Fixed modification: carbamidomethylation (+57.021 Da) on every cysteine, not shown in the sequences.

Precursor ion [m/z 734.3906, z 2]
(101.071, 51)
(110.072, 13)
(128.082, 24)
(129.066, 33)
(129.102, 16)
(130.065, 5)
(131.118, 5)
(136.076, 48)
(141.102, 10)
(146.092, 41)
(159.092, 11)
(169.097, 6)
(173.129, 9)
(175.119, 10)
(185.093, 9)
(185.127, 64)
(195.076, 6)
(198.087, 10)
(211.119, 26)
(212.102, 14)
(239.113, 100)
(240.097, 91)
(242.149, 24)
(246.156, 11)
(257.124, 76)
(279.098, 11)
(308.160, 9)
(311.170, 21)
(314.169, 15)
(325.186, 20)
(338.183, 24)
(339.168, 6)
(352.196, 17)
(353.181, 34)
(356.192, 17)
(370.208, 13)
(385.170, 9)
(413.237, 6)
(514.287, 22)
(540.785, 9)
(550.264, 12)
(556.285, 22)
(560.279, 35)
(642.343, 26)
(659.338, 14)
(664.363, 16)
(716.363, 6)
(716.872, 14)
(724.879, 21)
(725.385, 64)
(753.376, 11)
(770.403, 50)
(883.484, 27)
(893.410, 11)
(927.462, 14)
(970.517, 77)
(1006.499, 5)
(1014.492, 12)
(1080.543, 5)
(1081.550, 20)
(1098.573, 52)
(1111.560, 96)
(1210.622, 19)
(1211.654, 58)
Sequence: QQIQSIQQSIER[Label:13C(6)15N(4)], probability 99%
Theoretical neutral mass: 1466.7717 Da
Species: Homo sapiens
Neutral mass: 1466.767 Da
Labelled peaks:
(101.071, 51) a1
(110.072, 13) ?
(128.082, 24) ?
(129.066, 33) ?
(129.102, 16) ?
(130.065, 5) ?
(131.118, 5) ?
(136.076, 48) ?
(141.102, 10) ?
(146.092, 41) ?
(159.092, 11) ?
(169.097, 6) ?
(173.129, 9) ?
(175.119, 10) ?
(185.093, 9) ?
(185.127, 64) y1
(195.076, 6) ?
(198.087, 10) ?
(211.119, 26) ?
(212.102, 14) ?
(239.113, 100) b2-H2O
(240.097, 91) b2-NH3
(242.149, 24) internal QI
(246.156, 11) ?
(257.124, 76) b2
(279.098, 11) ?
(308.160, 9) ?
(311.170, 21) ?
(314.169, 15) y2
(325.186, 20) ?
(338.183, 24) ?
(339.168, 6) ?
(352.196, 17) b3-H2O
(353.181, 34) b3-NH3
(356.192, 17) ?
(370.208, 13) b3
(385.170, 9) ?
(413.237, 6) ?
(514.287, 22) y4
(540.785, 9) y9-H2O(2+)
(550.264, 12) ?
(556.285, 22) ?
(560.279, 35) ?
(642.343, 26) y5
(659.338, 14) ?
(664.363, 16) ?
(716.363, 6) ?
(716.872, 14) ?
(724.879, 21) ?
(725.385, 64) p-H2O(2+)
(753.376, 11) y6-NH3
(770.403, 50) y6
(883.484, 27) y7
(893.410, 11) ?
(927.462, 14) ?
(970.517, 77) y8
(1006.499, 5) ?
(1014.492, 12) ?
(1080.543, 5) ?
(1081.550, 20) y9-NH3
(1098.573, 52) y9
(1111.560, 96) ?
(1210.622, 19) ?
(1211.654, 58) y10

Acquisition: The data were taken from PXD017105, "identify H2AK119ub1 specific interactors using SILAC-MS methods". Sampled organism(s): Homo sapiens. Experimental condition: strain: HEK293T; material: nuclear extract pull-down; extract: mononucleosome pull-down, in-gel digest; bait: H2AK119ub1 mononucleosome and unmodified H2A mononucleosome mixed. Peptides were generated by digestion with trypsin. Spectra were acquired by HCD fragmentation; the instrument was Q Exactive.